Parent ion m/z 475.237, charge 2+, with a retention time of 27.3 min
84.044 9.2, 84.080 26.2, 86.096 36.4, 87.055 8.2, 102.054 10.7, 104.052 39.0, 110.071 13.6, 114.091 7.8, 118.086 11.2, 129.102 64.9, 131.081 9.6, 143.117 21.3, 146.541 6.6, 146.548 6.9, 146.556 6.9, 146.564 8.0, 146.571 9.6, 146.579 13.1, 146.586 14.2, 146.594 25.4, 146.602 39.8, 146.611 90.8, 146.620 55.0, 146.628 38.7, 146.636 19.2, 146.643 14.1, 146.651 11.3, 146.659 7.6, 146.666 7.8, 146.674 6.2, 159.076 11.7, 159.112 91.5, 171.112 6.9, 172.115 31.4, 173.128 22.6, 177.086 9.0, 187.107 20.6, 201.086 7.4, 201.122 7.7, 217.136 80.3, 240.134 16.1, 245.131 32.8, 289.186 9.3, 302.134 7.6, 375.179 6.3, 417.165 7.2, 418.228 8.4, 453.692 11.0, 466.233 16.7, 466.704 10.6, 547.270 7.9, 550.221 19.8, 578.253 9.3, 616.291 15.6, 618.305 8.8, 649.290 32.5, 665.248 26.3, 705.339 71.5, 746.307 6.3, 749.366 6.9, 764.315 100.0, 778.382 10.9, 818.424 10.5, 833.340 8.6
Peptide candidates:
- MLSAEEKAA (99%)
Chemical formula: C39H68N10O15S | Monoisotopic mass: 948.4586 Da | Intensity explained: 26% | Cleavages seen: 6 of 8 | Source protein: Hemoglobin fetal subunit beta (P02081) | Protein positions: 1-9 | Protein's organism: Bos taurus | Measured neutral mass: 948.459 Da | Residues whose order the peaks leave open: K7-A9
Fragment annotation:
y3 289.186
y4 418.228
y5 547.270
y6 618.305
y7 705.339
y8 818.424
b2 245.131
a2 217.136
precursor-H2O++ 466.233
imm(E-H2O) 84.044
imm(K-NH3) 84.080
imm(L/I) 86.096
imm(E) 102.054
imm(M) 104.052

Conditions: The sample was prepared from Homo sapiens. Sample details: run type: fraction series; strain: SK-N-MC expressing HLA-A*02:01; material: cells; health: Ewing sarcoma; treatment: interferon gamma; dose: 100 IU/mL; time: 24 h; extract: HLA class I peptides (bb7.2 immunoprecipitation); fraction: 9. The spectra come from peptides that were not subjected to protease digestion. Precursors were fragmented using HCD; instrument: Orbitrap Fusion.